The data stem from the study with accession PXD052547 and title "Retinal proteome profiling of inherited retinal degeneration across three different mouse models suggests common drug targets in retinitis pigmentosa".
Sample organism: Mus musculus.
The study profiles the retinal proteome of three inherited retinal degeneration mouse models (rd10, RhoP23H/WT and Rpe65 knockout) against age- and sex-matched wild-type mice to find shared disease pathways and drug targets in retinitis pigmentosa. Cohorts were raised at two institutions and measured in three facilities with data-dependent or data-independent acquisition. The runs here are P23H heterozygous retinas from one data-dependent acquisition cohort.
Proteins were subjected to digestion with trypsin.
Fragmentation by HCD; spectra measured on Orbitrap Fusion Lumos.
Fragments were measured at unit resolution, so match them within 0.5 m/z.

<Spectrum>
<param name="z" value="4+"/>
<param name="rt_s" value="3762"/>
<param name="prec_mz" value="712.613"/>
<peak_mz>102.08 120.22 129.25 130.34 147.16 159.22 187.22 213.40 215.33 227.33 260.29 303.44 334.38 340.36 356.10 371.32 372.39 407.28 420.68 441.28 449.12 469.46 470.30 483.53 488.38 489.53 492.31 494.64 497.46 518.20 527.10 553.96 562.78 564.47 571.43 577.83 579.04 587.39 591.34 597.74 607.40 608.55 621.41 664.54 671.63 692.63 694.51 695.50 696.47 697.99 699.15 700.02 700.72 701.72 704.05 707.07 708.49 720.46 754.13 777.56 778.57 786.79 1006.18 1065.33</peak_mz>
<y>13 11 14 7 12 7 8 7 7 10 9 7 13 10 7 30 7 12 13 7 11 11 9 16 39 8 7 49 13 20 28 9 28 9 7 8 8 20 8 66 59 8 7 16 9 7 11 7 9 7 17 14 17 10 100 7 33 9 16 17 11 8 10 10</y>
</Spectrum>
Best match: KIEPELEGSSAVTSHDSSTNGLISFIK with an M+1 precursor [90%]; alternatively HDPVDGRISERQFGGMLLAYSGVQSK [5%]
More than one peptide fits the precursor and some of the fragments.
Theoretical neutral mass: 2845.4345 Da | Share of listed intensity explained: 22% | Backbone bonds with an ion: 10 of 26
Ions assigned for the leading candidate:
- 147.16: y1 +K
- 260.29: y2 +I
- 407.28: y3 +F
- 607.40: y5 +IS
- 720.46: y6 +L
- 777.56: y7 +G
- 371.32: b3 +KIE
- 492.31: b9^2
- 571.43: b11^2 +SA
- 671.63: b13^2 +VT
- 129.25: y1-18
- 120.22: imm. F
- 372.39: b3+i
- 608.55: y5+i
- 778.57: y7+i